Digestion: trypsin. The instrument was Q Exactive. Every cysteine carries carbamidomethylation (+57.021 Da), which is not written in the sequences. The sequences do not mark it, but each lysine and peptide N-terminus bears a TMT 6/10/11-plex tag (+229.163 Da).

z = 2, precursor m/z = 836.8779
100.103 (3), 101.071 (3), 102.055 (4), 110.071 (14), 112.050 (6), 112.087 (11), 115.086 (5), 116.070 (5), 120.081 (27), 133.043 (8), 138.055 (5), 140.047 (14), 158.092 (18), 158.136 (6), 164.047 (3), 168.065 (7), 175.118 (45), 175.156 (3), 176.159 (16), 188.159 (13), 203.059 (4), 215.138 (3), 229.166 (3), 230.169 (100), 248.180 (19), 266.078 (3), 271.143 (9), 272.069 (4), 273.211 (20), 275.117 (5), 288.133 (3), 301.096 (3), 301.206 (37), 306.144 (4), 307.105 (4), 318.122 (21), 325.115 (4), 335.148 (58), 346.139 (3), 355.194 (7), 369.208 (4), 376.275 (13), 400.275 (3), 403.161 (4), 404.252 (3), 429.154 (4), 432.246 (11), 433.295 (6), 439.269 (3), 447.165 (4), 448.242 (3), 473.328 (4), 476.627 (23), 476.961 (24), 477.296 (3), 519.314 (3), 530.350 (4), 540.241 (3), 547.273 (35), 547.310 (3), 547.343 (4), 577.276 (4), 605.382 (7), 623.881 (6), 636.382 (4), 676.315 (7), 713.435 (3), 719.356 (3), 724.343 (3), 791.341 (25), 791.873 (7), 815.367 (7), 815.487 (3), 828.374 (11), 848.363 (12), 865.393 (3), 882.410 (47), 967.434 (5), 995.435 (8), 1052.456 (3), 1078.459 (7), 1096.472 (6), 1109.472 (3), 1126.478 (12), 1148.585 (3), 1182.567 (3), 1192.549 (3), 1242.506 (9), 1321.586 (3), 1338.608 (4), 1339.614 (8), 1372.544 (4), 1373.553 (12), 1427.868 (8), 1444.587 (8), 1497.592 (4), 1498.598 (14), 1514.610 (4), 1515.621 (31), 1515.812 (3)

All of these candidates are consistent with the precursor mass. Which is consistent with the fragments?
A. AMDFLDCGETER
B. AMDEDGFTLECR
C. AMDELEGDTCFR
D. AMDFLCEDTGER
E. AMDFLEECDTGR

Candidate B, AMDEDGFTLECR. b and y ion matches: 6 for A, 15 for B, 7 for C, 6 for D and 6 for E.

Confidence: almost certain, 99%
Fragment ions:
| m/z | ion |
|---|---|
| 175.12 | y1 |
| 335.15 | y2 |
| 577.28 | y4 |
| 882.41 | y7 |
| 1126.48 | y9 |
| 1372.54 | y11 |
| 301.21 | b1 |
| 432.25 | b2 |
| 547.27 | b3 |
| 676.32 | b4 |
| 791.34 | b5 |
| 848.36 | b6 |
| 995.44 | b7 |
| 1096.47 | b8 |
| 1338.61 | b10 |
| 158.09 | y1-NH3 |
| 318.12 | y2-NH3 |
| 447.17 | y3-NH3 |
| 865.39 | y7-NH3 |
| 1078.46 | b8-H2O |
| 273.21 | a1 |
| 404.25 | a2 |
| 967.43 | a7 |
| 215.14 | TL internal |
| 288.13 | GFT-H2O internal |
| 306.14 | GFT internal |
| 403.16 | LEC internal |
| 102.06 | E immonium |
| 112.09 | R-NH3 immonium |
| 120.08 | F immonium |
| 133.04 | C(cam) immonium |
| 230.17 | whole tag |